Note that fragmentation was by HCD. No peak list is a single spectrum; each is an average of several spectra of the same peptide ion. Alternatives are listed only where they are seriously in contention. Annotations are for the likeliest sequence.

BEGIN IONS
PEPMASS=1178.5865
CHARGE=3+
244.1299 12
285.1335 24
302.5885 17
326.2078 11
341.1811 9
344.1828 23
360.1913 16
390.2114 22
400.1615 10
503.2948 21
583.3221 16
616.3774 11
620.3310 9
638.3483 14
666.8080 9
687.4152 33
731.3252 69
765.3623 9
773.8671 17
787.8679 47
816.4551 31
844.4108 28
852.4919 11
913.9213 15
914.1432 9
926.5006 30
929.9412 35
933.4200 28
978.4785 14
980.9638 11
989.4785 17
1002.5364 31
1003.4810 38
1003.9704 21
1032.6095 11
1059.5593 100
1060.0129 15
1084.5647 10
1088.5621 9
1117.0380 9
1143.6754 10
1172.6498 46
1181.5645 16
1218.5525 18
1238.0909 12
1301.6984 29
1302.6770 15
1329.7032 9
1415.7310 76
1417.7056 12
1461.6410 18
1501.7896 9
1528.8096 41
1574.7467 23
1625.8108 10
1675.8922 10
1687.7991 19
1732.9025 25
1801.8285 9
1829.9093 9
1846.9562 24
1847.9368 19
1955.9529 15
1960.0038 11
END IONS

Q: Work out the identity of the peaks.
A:
285.1335,b2
390.2114,y3
400.1615,b3
503.2948,y4
616.3774,y5
666.8080,b11^2
687.4152,y6
731.3252,b12^2
787.8679,b13^2
816.4551,y7
844.4108,b14^2
929.9412,b16^2
933.4200,b7
1002.5364,y8
1003.4810,b17^2
1003.9704,b17^2+i
1059.5593,y9
1060.0129,b18^2
1117.0380,b19^2
1172.6498,y10
1181.5645,b20^2
1218.5525,b10
1238.0909,b21^2
1301.6984,y11
1415.7310,y12
1461.6410,b12
1528.8096,y13
1574.7467,b13
1675.8922,y14
1687.7991,b14
1732.9025,y15
1801.8285,b15
1829.9093,y16-17
1846.9562,y16
1847.9368,y16+i
1960.0038,y17

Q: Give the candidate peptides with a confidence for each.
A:
- FHDYRVDGLDNELLNGFINELGWEALLNTR (99%)